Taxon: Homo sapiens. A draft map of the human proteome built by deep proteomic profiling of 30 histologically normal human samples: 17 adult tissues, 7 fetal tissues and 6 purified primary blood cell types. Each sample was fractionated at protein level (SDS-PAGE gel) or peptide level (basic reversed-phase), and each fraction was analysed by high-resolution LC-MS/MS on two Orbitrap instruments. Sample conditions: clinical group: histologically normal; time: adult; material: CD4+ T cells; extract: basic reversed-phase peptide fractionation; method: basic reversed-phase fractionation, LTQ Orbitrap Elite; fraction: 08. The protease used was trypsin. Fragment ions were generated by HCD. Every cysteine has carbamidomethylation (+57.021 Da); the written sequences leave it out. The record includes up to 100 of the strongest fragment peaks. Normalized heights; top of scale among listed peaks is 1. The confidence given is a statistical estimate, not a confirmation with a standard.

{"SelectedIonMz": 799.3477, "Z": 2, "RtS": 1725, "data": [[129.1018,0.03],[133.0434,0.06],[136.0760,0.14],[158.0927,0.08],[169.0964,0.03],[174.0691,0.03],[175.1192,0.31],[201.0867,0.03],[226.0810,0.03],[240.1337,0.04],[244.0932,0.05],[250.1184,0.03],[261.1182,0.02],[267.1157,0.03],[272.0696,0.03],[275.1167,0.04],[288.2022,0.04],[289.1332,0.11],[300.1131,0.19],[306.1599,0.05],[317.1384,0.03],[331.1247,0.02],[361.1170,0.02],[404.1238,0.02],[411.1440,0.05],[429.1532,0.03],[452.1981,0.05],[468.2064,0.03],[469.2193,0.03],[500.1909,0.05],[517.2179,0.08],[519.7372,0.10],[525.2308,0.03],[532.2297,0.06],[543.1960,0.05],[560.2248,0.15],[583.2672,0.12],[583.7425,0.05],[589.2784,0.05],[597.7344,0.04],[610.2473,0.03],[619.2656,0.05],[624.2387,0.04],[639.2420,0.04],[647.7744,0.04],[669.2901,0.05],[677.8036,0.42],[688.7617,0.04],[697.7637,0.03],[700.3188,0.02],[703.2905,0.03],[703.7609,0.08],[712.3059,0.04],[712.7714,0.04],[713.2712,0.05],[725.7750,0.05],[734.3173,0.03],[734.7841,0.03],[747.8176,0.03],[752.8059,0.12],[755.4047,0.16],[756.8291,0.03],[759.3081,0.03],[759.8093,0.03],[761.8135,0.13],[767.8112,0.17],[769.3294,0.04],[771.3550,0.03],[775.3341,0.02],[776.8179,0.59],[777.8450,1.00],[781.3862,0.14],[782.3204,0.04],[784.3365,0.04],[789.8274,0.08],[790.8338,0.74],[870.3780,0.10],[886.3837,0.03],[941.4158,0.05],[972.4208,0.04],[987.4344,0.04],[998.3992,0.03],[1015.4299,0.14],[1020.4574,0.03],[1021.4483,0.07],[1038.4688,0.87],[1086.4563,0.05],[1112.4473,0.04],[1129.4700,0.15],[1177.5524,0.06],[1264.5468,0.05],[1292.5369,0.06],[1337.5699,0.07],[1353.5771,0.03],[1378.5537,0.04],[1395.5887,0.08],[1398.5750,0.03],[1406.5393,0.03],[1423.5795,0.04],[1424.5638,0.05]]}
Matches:
1. [Carbamyl]-AECRPAASENYMR, 99%
Elemental formula: C63H100N22O23S2
Calculated mass: 1596.6773 Da
Share of listed intensity explained: 53%
Cleavages seen: 10 of 12
Order taken from the database: A1-E2, A7-S8
Identified fragments: 1038.47 y9+; 790.83 p-NH3++; 677.80 y11++; 175.12 y1+; 560.22 b4+; 1129.47 b10+; 136.08 imm. Y; 1015.43 b9+; 583.27 y4+; 289.13 y2-NH3+; 870.38 y7+; 519.74 y9++; 1395.59 a12+; 158.09 y1-NH3+; 1337.57 y11-NH3+; 1021.45 y9-NH3+; 133.04 imm. C(cam); 532.23 a4+; 1177.55 y10-NH3+; 1292.54 b11+; 941.42 y8+; 589.28 y10-NH3++; 669.29 y11-NH3++; 244.09 b2+; 1264.55 a11+; 306.16 y2+; 452.20 y3-NH3+; 543.20 b4-NH3+; 240.13 internal-PAA; 782.32 b7-NH3+; 1423.58 b12+; 987.43 a9+; 712.31 y5+; 1112.45 b10-NH3+; 703.29 b12-H2O++; 998.40 b9-NH3+; 886.38 b8+; 1020.46 y9-H2O+; 1406.54 b12-NH3+; 169.10 internal-PA; 317.14 internal-CR; 226.08 b2-H2O+; 469.22 y3+; 404.12 b3+; 331.12 internal-SEN